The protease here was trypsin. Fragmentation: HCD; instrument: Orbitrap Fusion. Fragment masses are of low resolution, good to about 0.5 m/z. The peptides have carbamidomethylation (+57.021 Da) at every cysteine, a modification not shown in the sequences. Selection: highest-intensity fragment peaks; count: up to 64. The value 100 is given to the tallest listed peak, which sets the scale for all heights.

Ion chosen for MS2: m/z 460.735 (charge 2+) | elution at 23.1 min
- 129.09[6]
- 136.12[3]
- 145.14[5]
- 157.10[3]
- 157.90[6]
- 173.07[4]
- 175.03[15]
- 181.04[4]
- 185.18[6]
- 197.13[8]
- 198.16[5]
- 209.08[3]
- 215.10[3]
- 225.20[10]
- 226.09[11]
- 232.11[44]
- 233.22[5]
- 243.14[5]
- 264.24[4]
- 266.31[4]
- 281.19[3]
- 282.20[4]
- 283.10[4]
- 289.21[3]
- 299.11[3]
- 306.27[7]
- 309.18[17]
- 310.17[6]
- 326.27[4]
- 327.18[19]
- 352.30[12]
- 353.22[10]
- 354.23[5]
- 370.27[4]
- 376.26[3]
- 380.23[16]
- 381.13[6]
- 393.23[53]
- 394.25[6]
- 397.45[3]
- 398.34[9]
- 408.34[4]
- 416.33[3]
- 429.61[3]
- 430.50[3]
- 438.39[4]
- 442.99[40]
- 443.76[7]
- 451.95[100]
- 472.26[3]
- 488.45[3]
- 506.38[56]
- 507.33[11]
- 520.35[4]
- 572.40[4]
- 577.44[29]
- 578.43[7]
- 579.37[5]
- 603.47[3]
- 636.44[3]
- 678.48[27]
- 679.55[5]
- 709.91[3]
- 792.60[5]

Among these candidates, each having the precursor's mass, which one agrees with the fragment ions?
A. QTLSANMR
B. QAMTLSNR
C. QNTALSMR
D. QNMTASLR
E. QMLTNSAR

QNTALSMR, option C. b and y ions that find a matching peak: 6 for A, 4 for B, 9 for C, 4 for D and 2 for E.

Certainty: almost certain
Marked peaks: {"175.03": "y1", "225.20": "b2-H2O", "226.09": "b2-NH3", "243.14": "b2", "306.27": "y2", "326.27": "b3-H2O", "327.18": "b3-NH3", "376.26": "y3-NH3", "393.23": "y3", "394.25": "y3 M+1", "398.34": "b4-NH3", "451.95": "precursor-H2O^2", "488.45": "y4-H2O", "506.38": "y4", "507.33": "y4 M+1", "577.44": "y5", "578.43": "y5 M+1", "678.48": "y6", "679.55": "y6 M+1"}